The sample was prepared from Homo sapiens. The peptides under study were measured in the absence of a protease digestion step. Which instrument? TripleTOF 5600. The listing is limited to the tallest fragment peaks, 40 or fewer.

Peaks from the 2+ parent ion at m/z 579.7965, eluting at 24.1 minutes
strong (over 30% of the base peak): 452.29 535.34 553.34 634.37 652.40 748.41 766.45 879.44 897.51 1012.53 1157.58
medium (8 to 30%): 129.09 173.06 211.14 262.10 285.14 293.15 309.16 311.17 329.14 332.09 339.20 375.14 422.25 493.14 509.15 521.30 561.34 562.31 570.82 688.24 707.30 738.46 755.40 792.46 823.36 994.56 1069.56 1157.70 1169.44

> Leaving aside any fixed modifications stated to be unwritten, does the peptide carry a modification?
Modifications to report: none.

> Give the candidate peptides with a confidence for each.
LPIGATVNMDGA, very high, 99%

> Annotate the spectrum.
262.10 is y3 | 707.30 is y7 | 211.14 is b2 | 452.29 is b5 | 553.34 is b6 | 652.40 is b7 | 766.45 is b8 | 897.51 is b9 | 1012.53 is b10 | 1069.56 is b11 | 375.14 is y4-H2O | 535.34 is b6-H2O | 634.37 is b7-H2O | 748.41 is b8-H2O | 879.44 is b9-H2O | 738.46 is a8 | 173.06 is internal DG | 339.20 is internal PIGA

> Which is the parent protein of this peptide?
Neutral amino acid transporter B(0) (SLC1A5, Q15758), residues 379 to 390; the same sequence is also encoded elsewhere (other genes: 1).

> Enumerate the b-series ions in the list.
b2, b5, b6, b7, b8, b9, b10 and b11.

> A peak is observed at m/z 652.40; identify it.
That peak, m/z 652.40, is b7: the first 7 residues (LPIGATV), charge 1+.

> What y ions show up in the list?
y3 and y7.